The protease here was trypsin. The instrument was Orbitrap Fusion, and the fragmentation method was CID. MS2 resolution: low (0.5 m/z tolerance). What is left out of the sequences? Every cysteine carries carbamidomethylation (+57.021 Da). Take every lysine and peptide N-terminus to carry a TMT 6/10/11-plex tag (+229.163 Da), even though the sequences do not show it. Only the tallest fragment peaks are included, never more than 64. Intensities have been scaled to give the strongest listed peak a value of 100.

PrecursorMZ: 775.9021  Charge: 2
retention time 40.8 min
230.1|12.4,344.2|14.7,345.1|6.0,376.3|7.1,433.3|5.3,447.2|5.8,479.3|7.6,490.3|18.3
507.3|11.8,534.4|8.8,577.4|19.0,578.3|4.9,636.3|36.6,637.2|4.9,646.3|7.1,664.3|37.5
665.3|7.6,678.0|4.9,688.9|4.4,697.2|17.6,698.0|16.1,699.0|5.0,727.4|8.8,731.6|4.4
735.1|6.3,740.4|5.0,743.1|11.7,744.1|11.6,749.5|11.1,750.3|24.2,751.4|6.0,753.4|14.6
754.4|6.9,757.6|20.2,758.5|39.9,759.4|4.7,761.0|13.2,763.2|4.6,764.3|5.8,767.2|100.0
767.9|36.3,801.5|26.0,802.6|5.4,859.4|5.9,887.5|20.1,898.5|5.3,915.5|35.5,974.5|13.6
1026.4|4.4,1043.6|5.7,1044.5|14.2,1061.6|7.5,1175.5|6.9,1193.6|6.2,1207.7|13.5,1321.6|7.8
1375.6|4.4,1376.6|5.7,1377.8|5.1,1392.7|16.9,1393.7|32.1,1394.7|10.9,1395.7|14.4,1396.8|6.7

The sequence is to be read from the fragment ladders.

The precursor at m/z 775.9021 with charge 2+ has a neutral mass of 1549.790 Da.

y ions in order from the C-terminus, measured from water plus a proton (19.018):
y1 376.3: +357.3 = K(+229.16)
y2 433.3: +57.0 = G
y3 490.3: +57.0 = G
y4 577.4: +87.1 = S
y5 664.3: +86.9 = S
y6 801.5: +137.2 = H
y7 915.5: +114.0 = N
y8 1044.5: +129.0 = E
y9 1207.7: +163.2 = Y
Between the last y ion and the whole peptide (MH+): 343.1 = N with the terminal +229.16

b series, N-terminal end first, starting from the mass of a proton (1.007):
b1 344.2: +343.2 = N with the terminal +229.16
b2 507.3: +163.1 = Y
b3 636.3: +129.0 = E
b4 750.3: +114.0 = N
b5 887.5: +137.2 = H
b6 974.5: +87.0 = S
b7 1061.6: +87.1 = S
b ion 1175.5: +113.9 = maybe N, or G + G
Gap between the last b ion and the whole peptide (MH+, less water): 357.3 = K(+229.16)

Record: peptide NYENHSSGGK, matched; mass 1549.789 Da, calculated.

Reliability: very strong
Annotated peaks:
- precursor-H2O 2+, 767.2
- y5, 664.3
- b3, 636.3
- y7, 915.5
- y6, 801.5
- b4, 750.3
- b5, 887.5
- y4, 577.4
- y3, 490.3
- b1, 344.2
- y8, 1044.5
- b6, 974.5
- y9, 1207.7
- b2, 507.3
- y5 M+1, 665.3
- a2, 479.3
- b7, 1061.6
- y5-H2O, 646.3
- y1, 376.3
- b9, 1175.5
- b4 M+1, 751.4
- a5, 859.4
- b7-H2O, 1043.6
- y6 M+1, 802.6
- y2, 433.3
- y7-NH3, 898.5
- y4 M+1, 578.3
- b3 M+1, 637.2
- y8-H2O, 1026.4